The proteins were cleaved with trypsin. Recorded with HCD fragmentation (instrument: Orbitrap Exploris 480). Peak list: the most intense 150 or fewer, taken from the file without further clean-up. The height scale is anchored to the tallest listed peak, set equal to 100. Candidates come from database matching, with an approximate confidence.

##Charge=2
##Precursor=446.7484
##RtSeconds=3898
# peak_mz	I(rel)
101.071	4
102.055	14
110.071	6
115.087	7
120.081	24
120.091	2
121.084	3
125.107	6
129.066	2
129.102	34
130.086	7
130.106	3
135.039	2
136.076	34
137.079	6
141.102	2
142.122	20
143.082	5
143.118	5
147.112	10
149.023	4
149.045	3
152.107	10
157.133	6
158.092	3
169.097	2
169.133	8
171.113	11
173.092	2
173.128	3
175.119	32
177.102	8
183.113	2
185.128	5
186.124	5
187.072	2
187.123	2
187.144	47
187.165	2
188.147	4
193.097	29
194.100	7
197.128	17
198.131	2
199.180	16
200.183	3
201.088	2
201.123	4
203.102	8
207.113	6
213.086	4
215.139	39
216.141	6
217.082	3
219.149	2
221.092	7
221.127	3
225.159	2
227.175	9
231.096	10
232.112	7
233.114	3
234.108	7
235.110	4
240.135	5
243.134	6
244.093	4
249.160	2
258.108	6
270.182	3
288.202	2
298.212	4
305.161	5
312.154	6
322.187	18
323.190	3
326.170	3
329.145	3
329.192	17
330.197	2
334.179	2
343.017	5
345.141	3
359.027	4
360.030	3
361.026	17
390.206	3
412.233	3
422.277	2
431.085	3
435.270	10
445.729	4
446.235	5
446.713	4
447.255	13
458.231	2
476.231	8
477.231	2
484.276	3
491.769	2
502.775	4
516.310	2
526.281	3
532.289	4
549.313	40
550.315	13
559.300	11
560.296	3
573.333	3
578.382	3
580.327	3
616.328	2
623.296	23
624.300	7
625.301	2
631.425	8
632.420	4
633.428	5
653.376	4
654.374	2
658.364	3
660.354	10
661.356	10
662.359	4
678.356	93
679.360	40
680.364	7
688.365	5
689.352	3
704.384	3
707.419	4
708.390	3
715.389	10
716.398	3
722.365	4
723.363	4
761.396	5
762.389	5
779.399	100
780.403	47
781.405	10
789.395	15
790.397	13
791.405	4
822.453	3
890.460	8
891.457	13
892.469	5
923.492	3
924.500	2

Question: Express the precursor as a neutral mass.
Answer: Mass (neutral) 891.482 Da, computed as (m/z − 1.00728) × 2.

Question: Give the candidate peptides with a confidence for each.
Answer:
  LTENIFR, probability 98%

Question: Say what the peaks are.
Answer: y(1) (175.119), y(2) (322.187), y(3) (435.270), y(4) (549.313), y(5) (678.356), y(6) (779.399), y(6)++ (390.206), b(2) (215.139), y(1)-NH3 (158.092), y(2)-NH3 (305.161), y(4)-NH3 (532.289), y(6)-H2O (761.396), b(2)-H2O (197.128), b(3)-H2O (326.170), a(2) (187.144), int(TE-CO) (203.102), int(TE-H2O) (213.086), int(TE) (231.096), int(EN) (244.093), int(TEN) (345.141), imm(E) (102.055), imm(F) (120.081), imm(F) 13C (121.084), a(2) 13C (188.147), b(2)-H2O 13C (198.131), b(2) 13C (216.141), y(2) 13C (323.190), y(4) 13C (550.315), y(5) 13C (679.360), y(5) 13C2 (680.364), y(6) 13C (780.403), y(6) 13C2 (781.405)

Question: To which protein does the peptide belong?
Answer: O-antigen related protein (pRL110056, Q1M6Y1, Rhizobium johnstonii), residues 222 to 228; it is shared, with other genes numbering 20.

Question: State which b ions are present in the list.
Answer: b2.